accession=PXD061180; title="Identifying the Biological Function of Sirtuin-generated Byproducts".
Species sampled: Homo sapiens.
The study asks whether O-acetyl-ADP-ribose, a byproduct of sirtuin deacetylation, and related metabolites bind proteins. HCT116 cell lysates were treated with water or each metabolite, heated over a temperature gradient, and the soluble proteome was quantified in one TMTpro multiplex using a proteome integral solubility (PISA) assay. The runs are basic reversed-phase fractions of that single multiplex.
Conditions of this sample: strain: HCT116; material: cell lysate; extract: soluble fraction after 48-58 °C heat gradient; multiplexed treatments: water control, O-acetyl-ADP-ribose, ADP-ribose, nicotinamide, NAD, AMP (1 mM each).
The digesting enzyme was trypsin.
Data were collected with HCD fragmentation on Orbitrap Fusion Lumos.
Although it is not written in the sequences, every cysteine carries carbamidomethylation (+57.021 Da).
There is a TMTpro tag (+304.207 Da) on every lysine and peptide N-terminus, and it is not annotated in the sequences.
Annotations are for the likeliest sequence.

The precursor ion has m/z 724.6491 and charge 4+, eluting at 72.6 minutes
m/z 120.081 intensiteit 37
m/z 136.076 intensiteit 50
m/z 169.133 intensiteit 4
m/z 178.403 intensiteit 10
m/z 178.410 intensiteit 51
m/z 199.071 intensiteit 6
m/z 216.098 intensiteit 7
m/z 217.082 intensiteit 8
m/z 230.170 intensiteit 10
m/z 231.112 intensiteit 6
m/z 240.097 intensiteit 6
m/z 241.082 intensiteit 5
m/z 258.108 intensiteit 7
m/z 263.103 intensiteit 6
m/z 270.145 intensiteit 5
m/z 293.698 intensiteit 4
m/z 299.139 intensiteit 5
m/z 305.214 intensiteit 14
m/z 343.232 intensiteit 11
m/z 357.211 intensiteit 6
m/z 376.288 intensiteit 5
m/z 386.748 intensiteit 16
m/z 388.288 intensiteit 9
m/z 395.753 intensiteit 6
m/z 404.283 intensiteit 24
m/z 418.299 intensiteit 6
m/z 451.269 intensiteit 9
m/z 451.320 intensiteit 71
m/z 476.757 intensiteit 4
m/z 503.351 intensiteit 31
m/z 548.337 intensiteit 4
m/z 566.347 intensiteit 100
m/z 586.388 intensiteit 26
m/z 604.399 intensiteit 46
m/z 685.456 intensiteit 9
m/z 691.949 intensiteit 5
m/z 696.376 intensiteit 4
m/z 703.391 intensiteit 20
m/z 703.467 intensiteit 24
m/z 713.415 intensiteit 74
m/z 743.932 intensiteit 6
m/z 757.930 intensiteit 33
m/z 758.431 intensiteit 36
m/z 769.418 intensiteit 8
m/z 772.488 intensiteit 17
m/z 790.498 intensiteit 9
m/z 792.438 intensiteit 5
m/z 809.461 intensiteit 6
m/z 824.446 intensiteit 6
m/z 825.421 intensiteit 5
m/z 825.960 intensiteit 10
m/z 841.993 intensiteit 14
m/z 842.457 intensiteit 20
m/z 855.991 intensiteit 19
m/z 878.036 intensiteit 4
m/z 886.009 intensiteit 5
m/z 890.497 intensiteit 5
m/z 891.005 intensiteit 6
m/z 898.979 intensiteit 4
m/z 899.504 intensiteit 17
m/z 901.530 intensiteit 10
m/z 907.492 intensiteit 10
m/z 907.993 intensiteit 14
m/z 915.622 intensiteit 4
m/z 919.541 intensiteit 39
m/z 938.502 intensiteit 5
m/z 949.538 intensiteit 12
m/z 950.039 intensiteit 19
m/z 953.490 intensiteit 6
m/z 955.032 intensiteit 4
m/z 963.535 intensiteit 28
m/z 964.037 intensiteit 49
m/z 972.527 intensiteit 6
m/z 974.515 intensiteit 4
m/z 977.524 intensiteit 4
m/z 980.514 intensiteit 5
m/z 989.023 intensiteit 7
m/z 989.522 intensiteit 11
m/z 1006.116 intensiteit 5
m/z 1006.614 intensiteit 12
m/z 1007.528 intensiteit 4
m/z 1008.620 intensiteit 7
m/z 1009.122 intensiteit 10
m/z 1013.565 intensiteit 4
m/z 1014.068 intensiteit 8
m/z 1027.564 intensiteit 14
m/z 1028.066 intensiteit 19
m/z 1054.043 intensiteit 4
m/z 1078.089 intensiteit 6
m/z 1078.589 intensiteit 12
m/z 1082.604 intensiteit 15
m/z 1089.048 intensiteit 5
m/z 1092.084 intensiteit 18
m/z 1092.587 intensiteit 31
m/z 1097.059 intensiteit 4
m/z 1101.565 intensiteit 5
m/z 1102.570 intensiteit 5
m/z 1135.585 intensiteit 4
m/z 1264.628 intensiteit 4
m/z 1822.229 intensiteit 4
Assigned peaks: 451.32 y1+ | 566.35 y2+ | 713.42 y3+ | 357.21 y3++ | 842.46 y4+ | 769.42 y10++ | 825.96 y11++ | 907.49 y12++ | 989.02 y13++ | 1097.06 y15++ | 404.28 b1+ | 503.35 b2+ | 604.40 b3+ | 703.47 b4+ | 790.50 b5+ | 919.54 b6+ | 1082.60 b7+ | 757.93 b10++ | 855.99 b12++ | 899.50 b13++ | 963.54 b14++ | 1027.56 b15++ | 1092.08 b16++ | 548.34 y2-H2O+ | 824.45 y4-H2O+ | 953.49 y5-NH3+ | 476.76 y5-H2O++ | 898.98 y12-NH3++ | 980.51 y13-NH3++ | 586.39 b3-H2O+ | 685.46 b4-H2O+ | 772.49 b5-H2O+ | 901.53 b6-H2O+ | 890.50 b13-H2O++ | 376.29 a1+ | 199.07 internal SE-H2O | 216.10 internal SQ | 217.08 internal SE | 240.10 internal QE-H2O | 258.11 internal QE | 263.10 internal FD | 120.08 immonium F | 136.08 immonium Y | 305.21 intact tag | 758.43 b10++ isotope | 891.01 b13-H2O++ isotope | 907.99 y12++ isotope | 964.04 b14++ isotope | 989.52 y13++ isotope | 1028.07 b15++ isotope | 1092.59 b16++ isotope
Peptide matches:
1. VVTVSEYYLRPVSQQEFDK	confident, 99%
Modified residues: only the fixed ones; Chemical formula: C120[13C]14H209N27[15N]4O39; Precursor mass error: -0.1 ppm; Share of listed intensity explained: 73%; Backbone bonds with an ion: 17 of 18; Protein: G-patch domain and KOW motifs-containing protein (GPKOW, Q92917); Stretches of unproven order: P11-V12